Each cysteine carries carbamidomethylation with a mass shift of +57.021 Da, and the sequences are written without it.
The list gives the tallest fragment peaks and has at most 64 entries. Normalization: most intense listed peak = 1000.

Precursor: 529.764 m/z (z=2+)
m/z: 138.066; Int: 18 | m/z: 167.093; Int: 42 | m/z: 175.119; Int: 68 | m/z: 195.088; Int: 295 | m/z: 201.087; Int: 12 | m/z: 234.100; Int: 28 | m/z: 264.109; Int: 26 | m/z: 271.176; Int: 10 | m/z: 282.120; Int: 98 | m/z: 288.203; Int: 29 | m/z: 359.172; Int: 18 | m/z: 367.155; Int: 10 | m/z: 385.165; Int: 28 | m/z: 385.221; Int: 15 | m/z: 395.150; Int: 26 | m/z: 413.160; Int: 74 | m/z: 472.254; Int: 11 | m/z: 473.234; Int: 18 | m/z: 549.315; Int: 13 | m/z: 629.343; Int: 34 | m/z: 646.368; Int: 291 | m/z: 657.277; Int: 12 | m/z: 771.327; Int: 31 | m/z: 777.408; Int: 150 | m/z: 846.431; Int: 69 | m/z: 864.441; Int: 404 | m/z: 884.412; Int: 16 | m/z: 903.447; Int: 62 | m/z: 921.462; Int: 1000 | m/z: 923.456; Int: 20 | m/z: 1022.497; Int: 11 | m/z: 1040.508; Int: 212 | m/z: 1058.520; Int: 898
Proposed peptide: HGSMPFNLR
Estimated probability: 0.99
Modified residues: none | Molecular formula: C46H71N15O12S | Calculated mass: 1057.5127 Da | Share of listed intensity explained: 92% | Cleavages seen: 8 of 8 | Precursor neutral mass: 1057.513 Da | Order not fixed by the main ion series: none
Fragment annotation: [(167.093, "a2"), (175.119, "y1"), (195.088, "b2"), (264.109, "b3-H2O"), (271.176, "y2-NH3"), (282.120, "b3"), (288.203, "y2"), (359.172, "internal PFN"), (385.165, "a4"), (385.221, "y3-NH3"), (395.150, "b4-H2O"), (413.160, "b4"), (472.254, "internal PFNL"), (549.315, "y4"), (629.343, "y5-NH3"), (646.368, "y5"), (657.277, "b6"), (771.327, "b7"), (777.408, "y6"), (846.431, "y7-H2O"), (864.441, "y7"), (884.412, "b8"), (903.447, "y8-H2O"), (921.462, "y8"), (1058.520, "precursor")]

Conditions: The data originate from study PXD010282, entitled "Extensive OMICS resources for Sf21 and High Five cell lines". Organisms in this study: Spodoptera frugiperda and Trichoplusia ni. For digestion, trypsin was used. Multiply charged fragments may be listed at their singly charged m/z, since the data were charge-deconvoluted.